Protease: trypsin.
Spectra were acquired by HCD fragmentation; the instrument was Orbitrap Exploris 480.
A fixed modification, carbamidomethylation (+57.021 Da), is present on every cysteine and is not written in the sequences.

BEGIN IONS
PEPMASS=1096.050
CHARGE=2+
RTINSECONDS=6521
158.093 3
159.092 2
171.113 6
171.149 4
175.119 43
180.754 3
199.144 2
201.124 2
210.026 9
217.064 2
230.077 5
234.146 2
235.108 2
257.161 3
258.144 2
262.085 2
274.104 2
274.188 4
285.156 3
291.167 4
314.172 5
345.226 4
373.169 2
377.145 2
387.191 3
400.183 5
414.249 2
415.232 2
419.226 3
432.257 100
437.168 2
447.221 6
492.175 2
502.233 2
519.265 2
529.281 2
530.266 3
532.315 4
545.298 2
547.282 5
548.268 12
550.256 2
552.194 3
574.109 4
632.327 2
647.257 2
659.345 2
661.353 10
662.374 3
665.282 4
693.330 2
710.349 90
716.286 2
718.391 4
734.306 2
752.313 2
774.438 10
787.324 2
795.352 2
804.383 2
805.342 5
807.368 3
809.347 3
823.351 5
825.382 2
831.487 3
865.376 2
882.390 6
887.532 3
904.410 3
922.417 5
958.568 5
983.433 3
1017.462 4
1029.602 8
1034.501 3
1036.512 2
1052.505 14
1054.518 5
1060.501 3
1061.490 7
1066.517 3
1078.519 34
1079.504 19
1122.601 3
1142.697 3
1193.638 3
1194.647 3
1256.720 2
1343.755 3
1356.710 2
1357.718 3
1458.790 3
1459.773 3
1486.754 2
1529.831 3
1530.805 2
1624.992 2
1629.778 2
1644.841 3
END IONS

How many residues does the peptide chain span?
Peptide length = 21 residues.

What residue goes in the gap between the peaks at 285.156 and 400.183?
Spacing 115.027 -> aspartate (D), residue mass 115.027.

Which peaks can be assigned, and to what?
[(447.221, "y4"), (548.268, "y5 +T"), (661.353, "y6 +I"), (774.438, "y7 +I"), (887.532, "y8 +I"), (958.568, "y9 +A"), (1029.602, "y10 +A"), (1142.697, "y11 +I"), (1256.720, "y12 +N"), (1343.755, "y13 +S"), (1458.790, "y14 +D"), (1529.831, "y15 +A"), (1644.841, "y16 +D"), (171.113, "b2 +AV"), (285.156, "b3 +N"), (400.183, "b4 +D"), (258.144, "y2-H2O"), (373.169, "y3-NH3"), (530.266, "y5-H2O"), (716.286, "b7-NH3"), (257.161, "a3")]

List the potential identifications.
AVNDFDADSNIAAIIITGNEK [99%]

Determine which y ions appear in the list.
y4, y5, y6, y7, y8, y9, y10, y11, y12, y13, y14, y15 and y16.

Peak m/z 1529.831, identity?
The peak at m/z 1529.831 is the ion y15, which here means the last 15 residues (ADSNIAAIIITGNEK), charge 1+.

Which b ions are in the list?
b2, b3 and b4.